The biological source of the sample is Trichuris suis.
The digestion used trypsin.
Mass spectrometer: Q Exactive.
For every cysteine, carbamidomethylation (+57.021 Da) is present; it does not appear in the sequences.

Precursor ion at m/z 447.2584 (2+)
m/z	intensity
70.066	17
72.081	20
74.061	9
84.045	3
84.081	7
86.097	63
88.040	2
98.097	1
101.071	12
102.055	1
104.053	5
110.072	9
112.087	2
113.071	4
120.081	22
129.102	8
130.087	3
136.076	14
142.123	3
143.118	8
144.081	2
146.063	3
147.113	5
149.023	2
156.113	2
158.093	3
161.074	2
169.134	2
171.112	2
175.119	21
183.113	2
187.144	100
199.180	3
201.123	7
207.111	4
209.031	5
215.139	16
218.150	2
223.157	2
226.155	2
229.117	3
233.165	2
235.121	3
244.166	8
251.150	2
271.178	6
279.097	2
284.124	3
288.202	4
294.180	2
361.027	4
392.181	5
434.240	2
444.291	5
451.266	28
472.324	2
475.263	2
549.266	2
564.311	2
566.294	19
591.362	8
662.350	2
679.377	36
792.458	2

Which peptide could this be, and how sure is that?
TLLDYLR - confident

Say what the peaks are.
a2 187.144, imm. L/I 86.097, y5 679.377, y3 451.266, y1 175.119, y4 566.294, b2 215.139, imm. Y 136.076, a1 74.061, int LD-CO 201.123, y2-NH3 271.178, int LDY 392.181, y2 288.202, y1-NH3 158.093, int LD 229.117, y4-NH3 549.266, int DY 279.097, y3-NH3 434.240, imm. D 88.040, y5-NH3 662.350, imm. R-NH3 112.087, y6 792.458